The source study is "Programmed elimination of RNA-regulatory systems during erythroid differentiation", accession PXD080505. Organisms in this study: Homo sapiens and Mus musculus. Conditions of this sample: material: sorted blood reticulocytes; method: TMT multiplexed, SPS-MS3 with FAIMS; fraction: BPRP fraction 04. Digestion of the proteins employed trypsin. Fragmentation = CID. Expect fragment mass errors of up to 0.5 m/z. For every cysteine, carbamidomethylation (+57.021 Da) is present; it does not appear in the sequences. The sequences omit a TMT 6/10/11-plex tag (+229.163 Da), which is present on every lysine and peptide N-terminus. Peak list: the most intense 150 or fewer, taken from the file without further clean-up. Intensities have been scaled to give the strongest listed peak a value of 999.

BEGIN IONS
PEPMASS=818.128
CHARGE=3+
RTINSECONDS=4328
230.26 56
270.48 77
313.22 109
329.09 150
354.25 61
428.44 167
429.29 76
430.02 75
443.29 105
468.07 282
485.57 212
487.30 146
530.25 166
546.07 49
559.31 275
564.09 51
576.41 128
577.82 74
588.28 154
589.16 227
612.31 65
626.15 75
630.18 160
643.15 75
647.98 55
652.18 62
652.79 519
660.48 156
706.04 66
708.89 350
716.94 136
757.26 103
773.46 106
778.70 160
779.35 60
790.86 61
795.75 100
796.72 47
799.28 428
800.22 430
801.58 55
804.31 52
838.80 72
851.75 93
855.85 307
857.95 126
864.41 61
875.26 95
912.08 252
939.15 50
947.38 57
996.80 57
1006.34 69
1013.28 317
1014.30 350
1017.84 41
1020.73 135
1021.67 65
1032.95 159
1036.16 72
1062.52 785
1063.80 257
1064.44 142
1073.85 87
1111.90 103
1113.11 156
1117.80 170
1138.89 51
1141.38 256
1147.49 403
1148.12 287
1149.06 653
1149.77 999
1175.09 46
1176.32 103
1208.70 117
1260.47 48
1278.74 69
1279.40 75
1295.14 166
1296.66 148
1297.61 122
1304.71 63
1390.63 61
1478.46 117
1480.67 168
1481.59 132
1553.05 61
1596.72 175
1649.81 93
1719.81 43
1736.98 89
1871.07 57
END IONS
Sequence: VVMALNYEEKPPYATLR (very strong)
PTMs: only the fixed ones | Elemental formula: C107[13C]8H184N24[15N]2O30S | Theoretical neutral mass: 2451.3601 Da | Share of listed intensity explained: 33% | Protein: Serine/threonine-protein kinase VRK3 (Vrk3, Q8K3G5) | Protein positions: 413-429 | Protein's organism: Mus musculus | Observed mass: 2451.362 Da | Order taken from the database: N6-Y7, K10-A14, T15-R17
Identified fragments: 428.44 [b2]; 443.29 [y4-NH3]; 559.31 [b3]; 588.28 [y8²⁺]; 652.79 [y9²⁺]; 708.89 [y16³⁺]; 716.94 [y10²⁺]; 855.85 [y12²⁺]; 912.08 [y13²⁺]; 1013.28 [y15²⁺]; 1020.73 [b7]; 1021.67 [b7 iso1]; 1032.95 [b14²⁺]; 1062.52 [y16²⁺]; 1149.77 [b8]; 1278.74 [b9]